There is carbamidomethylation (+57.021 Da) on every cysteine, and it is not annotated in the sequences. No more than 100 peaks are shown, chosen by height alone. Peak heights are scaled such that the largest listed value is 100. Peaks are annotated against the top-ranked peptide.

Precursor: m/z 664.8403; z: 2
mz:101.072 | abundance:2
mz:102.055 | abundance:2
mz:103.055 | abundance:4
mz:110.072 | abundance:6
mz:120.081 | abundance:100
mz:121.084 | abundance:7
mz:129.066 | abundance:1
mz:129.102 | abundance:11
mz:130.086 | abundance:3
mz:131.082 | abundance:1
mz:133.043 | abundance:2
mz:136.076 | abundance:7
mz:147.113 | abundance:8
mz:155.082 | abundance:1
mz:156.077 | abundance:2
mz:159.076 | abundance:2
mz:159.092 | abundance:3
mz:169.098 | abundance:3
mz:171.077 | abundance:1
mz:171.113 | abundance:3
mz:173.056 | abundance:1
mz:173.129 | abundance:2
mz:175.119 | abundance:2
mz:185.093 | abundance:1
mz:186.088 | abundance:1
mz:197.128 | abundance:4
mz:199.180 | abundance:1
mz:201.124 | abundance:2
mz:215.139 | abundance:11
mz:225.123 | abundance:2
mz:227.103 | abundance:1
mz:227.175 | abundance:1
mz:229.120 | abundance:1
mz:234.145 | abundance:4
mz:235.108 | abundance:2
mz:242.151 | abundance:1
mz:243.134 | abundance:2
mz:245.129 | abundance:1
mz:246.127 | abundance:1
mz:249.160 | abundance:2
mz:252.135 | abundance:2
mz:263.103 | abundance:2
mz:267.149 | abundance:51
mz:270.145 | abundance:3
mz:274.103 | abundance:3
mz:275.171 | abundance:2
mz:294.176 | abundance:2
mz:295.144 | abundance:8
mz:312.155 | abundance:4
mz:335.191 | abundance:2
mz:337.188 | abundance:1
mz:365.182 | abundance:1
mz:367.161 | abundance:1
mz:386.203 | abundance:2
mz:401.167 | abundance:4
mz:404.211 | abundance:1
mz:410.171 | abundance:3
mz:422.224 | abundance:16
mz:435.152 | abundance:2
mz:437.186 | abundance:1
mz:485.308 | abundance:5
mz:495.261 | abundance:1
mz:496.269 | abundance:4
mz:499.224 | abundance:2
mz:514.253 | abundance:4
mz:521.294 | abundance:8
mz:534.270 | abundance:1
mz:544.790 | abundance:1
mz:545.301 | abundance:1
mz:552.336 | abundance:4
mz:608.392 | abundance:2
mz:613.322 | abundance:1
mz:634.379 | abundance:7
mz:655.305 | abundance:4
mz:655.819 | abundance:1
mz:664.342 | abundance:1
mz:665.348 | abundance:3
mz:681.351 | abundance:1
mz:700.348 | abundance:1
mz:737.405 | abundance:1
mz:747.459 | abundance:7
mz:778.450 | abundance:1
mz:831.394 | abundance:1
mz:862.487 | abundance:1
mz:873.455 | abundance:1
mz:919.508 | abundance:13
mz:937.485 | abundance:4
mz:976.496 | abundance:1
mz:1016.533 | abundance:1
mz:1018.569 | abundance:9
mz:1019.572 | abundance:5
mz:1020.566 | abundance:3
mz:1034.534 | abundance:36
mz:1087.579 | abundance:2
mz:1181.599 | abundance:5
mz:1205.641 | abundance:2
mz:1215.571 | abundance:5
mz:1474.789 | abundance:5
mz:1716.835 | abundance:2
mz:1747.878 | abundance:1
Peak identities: 120.081 imm. F | 121.084 imm. F 13C | 129.102 y1-H2O | 130.086 y1-NH3 | 147.113 y1 | 173.056 int DG | 199.180 int LL-CO | 201.124 int DL-CO | 227.175 int LL | 229.120 int DL | 234.145 y2 | 235.108 int FD-CO | 263.103 int FD | 267.149 a2 | 295.144 b2 | 335.191 y3 | 401.167 int DGDL | 404.211 y4-H2O | 410.171 b3 | 422.224 y4 | 435.152 int FDGD | 521.294 y5 | 634.379 y6 | 747.459 y7 | 862.487 y8 | 919.508 y9 | 1016.533 y10-H2O | 1034.534 y10 | 1181.599 y11
Top candidate: FFDGDLLVSTSK
Confidence: firm
Calculated monoisotopic mass: 1327.6660 Da | Precursor mass error: +0.0 ppm | Intensity explained: 65% | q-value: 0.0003 | Protein's organism: Nematostella vectensis | Order not shown by the fragments: none

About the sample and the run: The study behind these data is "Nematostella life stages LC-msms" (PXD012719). Taxonomy: Nematostella vectensis. Proteins were proteolysed with trypsin. Spectrometer: Q Exactive. Fragment peaks have been charge-reduced to 1+ wherever their charge could be determined.